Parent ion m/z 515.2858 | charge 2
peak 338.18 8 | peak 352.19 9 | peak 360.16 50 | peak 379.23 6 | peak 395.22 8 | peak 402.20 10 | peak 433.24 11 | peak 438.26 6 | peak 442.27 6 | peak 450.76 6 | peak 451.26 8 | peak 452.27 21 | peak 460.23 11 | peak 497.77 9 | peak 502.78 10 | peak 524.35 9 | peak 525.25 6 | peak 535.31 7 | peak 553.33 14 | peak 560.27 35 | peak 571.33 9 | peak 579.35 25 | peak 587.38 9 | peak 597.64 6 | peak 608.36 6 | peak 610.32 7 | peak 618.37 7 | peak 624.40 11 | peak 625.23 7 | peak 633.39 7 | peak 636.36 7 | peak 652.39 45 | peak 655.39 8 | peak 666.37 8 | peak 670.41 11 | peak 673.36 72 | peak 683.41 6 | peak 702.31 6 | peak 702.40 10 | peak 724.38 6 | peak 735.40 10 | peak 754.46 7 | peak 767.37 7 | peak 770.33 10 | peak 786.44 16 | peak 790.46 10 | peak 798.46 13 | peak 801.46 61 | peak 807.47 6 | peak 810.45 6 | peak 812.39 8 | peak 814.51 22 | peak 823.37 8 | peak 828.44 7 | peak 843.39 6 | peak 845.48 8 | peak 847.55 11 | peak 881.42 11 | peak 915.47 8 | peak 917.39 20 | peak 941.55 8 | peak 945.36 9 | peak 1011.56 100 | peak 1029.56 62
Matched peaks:
673.36 y6
1029.56 p
801.46 y7
360.16 y3
652.39 b6-H2O
560.27 y5
452.27 b4-H2O
553.33 b5-H2O
670.41 b6
451.26 int LTVH
338.18 int TVH
450.76 y8++
807.47 b7
Suggested sequence: EVKLTVHGF, probability 0.99
Modifications: none | Calculated mass: 1028.5655 Da | Mass error: -8.2 ppm | Taxon: Homo sapiens | Observed mass: 1028.557 Da

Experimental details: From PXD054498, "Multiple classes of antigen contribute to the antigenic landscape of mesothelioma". Species of origin: Homo sapiens. Recorded for this sample: material: pleural effusion cells; clinical group: epithelioid malignant pleural mesothelioma; extract: HLA class I peptides (W6/32 immunoprecipitation). The peptides went into the measurement without being digested by a protease. The experiment used Bruker Daltonics timsTOF series as its mass spectrometer.